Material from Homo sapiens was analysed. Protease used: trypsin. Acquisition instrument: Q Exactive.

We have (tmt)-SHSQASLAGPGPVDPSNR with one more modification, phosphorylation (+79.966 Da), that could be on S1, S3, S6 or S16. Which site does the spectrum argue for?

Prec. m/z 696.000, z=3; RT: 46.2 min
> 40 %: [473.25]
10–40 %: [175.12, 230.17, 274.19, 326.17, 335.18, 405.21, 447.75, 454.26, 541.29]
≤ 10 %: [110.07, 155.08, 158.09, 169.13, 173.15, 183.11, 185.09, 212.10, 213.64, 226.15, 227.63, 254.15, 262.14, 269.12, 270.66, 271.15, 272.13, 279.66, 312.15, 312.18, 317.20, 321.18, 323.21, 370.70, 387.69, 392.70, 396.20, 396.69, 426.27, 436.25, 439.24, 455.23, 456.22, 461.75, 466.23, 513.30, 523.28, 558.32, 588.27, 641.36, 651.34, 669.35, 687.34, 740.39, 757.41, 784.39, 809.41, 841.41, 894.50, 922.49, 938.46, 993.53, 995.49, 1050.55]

The peptide is (tmt)-SHSQAS(ph)LAGPGPVDPSNR, with the modification on S6. For b4(2+) at 335.18, b5(2+) at 370.70 and b3 at 541.29, S6 gives a match and placement on S3 gives none. The signal assigned to b4(2+) at 335.18, b2 at 454.26 and b3 at 541.29 is compatible with S6 and not with S1. Ion(s) y4 at 473.25, y5 at 588.27 and y8 at 841.41: match for S6, no match for S16.

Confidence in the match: very strong
Ions assigned:
- immonium H, 110.07
- int(GP), 155.08
- y1-NH3, 158.09
- y1, 175.12
- int(PS), 185.09
- int(GPG), 212.10
- b2(2+), 227.63
- whole tag, 230.17
- int(GPV), 254.15
- b3-H2O(2+), 262.14
- b3(2+), 271.15
- y2-NH3, 272.13
- int(PVD), 312.15
- b1, 317.20
- b4-H2O(2+), 326.17
- b4(2+), 335.18
- b5(2+), 370.70
- y7(2+), 392.70
- b6-H3PO4(2+), 405.21
- a2, 426.27
- b2-H2O, 436.25
- b2, 454.26
- y4-H2O, 455.23
- y4-NH3, 456.22
- b7-H3PO4(2+), 461.75
- int(PGPVD), 466.23
- y4, 473.25
- a3, 513.30
- b3-H2O, 523.28
- b3, 541.29
- y5, 588.27
- a4, 641.36
- b4-H2O, 651.34
- b4, 669.35
- y6, 687.34
- b5, 740.39
- y7, 784.39
- b6-H3PO4, 809.41
- y8, 841.41
- b7-H3PO4, 922.49
- y9, 938.46
- b8-H3PO4, 993.53
- y10, 995.49
- b9-H3PO4, 1050.55